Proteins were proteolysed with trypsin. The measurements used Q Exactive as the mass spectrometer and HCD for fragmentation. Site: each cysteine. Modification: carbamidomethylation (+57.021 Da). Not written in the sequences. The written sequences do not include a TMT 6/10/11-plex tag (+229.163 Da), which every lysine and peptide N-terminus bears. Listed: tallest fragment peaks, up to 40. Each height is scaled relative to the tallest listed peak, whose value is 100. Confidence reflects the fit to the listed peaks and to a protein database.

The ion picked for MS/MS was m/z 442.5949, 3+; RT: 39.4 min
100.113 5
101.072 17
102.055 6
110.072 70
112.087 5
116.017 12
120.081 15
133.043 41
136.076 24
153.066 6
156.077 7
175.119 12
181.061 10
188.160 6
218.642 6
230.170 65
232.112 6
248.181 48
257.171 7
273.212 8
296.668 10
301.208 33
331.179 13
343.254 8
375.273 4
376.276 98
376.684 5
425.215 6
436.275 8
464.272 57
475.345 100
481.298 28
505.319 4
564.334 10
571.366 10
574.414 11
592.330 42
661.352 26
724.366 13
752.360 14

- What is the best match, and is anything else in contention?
  #1 AYQCVVK: 99%

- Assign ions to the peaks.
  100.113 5 n/a
101.072 17 imm Q
102.055 6 n/a
110.072 70 n/a
112.087 5 n/a
116.017 12 n/a
120.081 15 n/a
133.043 41 imm C(cam)
136.076 24 imm Y
153.066 6 n/a
156.077 7 n/a
175.119 12 n/a
181.061 10 n/a
188.160 6 n/a
218.642 6 n/a
230.170 65 intact tag
232.112 6 n/a
248.181 48 n/a
257.171 7 n/a
273.212 8 a1
296.668 10 n/a
301.208 33 b1
331.179 13 n/a
343.254 8 n/a
375.273 4 n/a
376.276 98 y1
376.684 5 n/a
425.215 6 n/a
436.275 8 a2
464.272 57 b2
475.345 100 y2
481.298 28 n/a
505.319 4 n/a
564.334 10 a3
571.366 10 n/a
574.414 11 y3
592.330 42 b3
661.352 26 n/a
724.366 13 a4
752.360 14 b4

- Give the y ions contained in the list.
  y1, y2 and y3.

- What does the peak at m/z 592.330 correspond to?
  m/z 592.330 is assigned as b3, that is, the first 3 residues (AYQ), charge 1+.